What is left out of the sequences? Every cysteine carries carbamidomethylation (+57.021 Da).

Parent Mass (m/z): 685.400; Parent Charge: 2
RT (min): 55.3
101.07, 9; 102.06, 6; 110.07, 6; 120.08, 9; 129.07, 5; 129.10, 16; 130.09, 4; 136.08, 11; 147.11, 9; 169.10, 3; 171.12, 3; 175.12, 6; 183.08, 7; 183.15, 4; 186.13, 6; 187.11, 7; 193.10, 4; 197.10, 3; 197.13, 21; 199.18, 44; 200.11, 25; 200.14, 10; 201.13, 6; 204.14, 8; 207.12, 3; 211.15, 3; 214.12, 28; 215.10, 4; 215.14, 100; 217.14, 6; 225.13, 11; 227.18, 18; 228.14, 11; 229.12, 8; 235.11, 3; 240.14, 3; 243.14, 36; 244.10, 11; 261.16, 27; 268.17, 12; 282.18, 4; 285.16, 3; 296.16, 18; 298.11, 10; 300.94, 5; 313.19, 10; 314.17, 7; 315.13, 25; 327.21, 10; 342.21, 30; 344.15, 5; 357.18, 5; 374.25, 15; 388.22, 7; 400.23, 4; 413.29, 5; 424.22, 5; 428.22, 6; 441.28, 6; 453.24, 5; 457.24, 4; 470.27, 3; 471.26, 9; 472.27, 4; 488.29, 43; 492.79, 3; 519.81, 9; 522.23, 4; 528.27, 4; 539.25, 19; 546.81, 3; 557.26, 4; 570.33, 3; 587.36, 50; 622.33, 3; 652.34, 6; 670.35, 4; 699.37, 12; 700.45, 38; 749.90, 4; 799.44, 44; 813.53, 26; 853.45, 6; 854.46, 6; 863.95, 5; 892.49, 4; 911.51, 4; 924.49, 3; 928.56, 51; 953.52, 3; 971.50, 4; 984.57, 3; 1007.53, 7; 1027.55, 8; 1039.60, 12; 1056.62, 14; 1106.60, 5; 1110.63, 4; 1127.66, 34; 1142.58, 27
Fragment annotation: 147.11 y1 | 204.14 y2 | 261.16 y3 | 374.25 y4 | 488.29 y5 | 587.36 y6 | 700.45 y7 | 813.53 y8 | 928.56 y9 | 1056.62 y10 | 1127.66 y11 | 243.14 b2 | 314.17 b3 | 557.26 b5 | 670.35 b6 | 129.10 y1-H2O | 130.09 y1-NH3 | 186.13 y2-H2O | 187.11 y2-NH3 | 471.26 y5-NH3 | 570.33 y6-NH3 | 1039.60 y10-NH3 | 519.81 y10-H2O++ | 1110.63 y11-NH3 | 225.13 b2-H2O | 296.16 b3-H2O | 424.22 b4-H2O | 539.25 b5-H2O | 652.34 b6-H2O | 102.06 a1 | 215.14 a2 | 171.12 internal LG | 199.18 internal LL-CO | 200.11 internal AQ | 200.14 internal NL-CO | 201.13 internal DL-CO | 214.12 internal VN | 227.18 internal LL | 228.14 internal NL | 229.12 internal DL | 244.10 internal QD | 285.16 internal NLG | 313.19 internal IAQ | 315.13 internal AQD | 327.21 internal LVN | 342.21 internal DLL | 357.18 internal QDL | 428.22 internal IAQD | 441.28 internal DLLV | 470.27 internal QDLL | 101.07 imm Q
Peptide matches:
  EIAQDLLVNLGGK, probability 0.99
Matched intensity: 72%; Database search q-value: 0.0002; Protein: protein-N(pi)-phosphohistidine--sucrose phosphotransferase (RAK27_02515, A0AAW9JMA3); Position in protein: 5-17; Precursor neutral mass: 1368.785 Da

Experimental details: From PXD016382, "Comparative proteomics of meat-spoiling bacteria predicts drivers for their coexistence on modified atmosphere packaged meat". Sample conditions: material: bacterial cells; medium: meat simulation medium; time: exponential growth phase. Cleaved with trypsin. The instrument was Q Exactive HF-X, and the fragmentation method was HCD.